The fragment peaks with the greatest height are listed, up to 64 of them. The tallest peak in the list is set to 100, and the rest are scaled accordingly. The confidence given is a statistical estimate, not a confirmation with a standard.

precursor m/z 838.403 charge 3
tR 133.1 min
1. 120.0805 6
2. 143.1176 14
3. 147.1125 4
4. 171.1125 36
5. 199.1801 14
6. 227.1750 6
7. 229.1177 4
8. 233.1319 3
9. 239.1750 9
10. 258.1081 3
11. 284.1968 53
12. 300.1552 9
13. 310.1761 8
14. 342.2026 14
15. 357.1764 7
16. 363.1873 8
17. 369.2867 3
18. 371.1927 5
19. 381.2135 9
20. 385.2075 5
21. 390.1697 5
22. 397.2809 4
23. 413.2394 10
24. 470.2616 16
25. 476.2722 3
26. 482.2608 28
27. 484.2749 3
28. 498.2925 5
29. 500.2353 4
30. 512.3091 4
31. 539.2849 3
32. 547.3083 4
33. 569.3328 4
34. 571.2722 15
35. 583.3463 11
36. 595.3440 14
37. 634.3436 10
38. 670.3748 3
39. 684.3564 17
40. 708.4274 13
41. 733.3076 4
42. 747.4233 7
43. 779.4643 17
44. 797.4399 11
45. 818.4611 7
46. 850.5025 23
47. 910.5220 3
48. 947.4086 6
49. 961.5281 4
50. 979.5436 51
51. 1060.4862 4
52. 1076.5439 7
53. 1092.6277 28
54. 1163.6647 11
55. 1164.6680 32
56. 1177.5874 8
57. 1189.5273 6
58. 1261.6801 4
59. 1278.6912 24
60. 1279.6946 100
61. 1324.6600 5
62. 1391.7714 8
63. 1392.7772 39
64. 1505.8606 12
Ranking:
  M[Oxidation]LELDDVDLEFTEEALSAISEK | 90%
Elemental formula: C108H173N23O43S | Calculated mass: 2512.1778 Da | Matched intensity: 12% | Backbone bonds with an ion: 14 of 21 | Protein: ATP-dependent Clp protease ATP-binding subunit ClpX (clpX, P63789) | Organism: Staphylococcus aureus | Order taken from the database: M1-E3, L4-D6, V7-D8, S20-E21
Ions assigned: 147.1125 is y1 +K | 363.1873 is y3 +SE | 476.2722 is y4 +I | 547.3083 is y5 +A | 634.3436 is y6 +S | 747.4233 is y7 +L | 818.4611 is y8 +A | 1076.5439 is y10 +EE | 1177.5874 is y11 +T | 1324.6600 is y12 +F | 390.1697 is b3 +M[Oxidation]LE | 733.3076 is b6 +LDD | 947.4086 is b8 +VD | 1060.4862 is b9 +L | 1189.5273 is b10 +E | 233.1319 is a2 | 120.0805 is F immonium
Probable second peptide in the scan: AVLIDAIEAALITAYK [z=2] - 171.1125 is b2 | 284.1968 is b3 | 310.1761 is y2 | 381.2135 is y3 | 397.2809 is b4 | 482.2608 is y4 | 512.3091 is b5 | 583.3463 is b6 | 595.3440 is y5 | 708.4274 is y6 | 779.4643 is y7 | 850.5025 is y8 | 979.5436 is y9 | 1092.6277 is y10 | 1163.6647 is y11 | 1278.6912 is y12 | 1391.7714 is y13

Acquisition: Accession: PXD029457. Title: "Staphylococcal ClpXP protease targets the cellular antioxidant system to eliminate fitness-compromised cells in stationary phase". The sample was obtained from Staphylococcus aureus. The sample was digested using trypsin. Instrument: Orbitrap Fusion Lumos.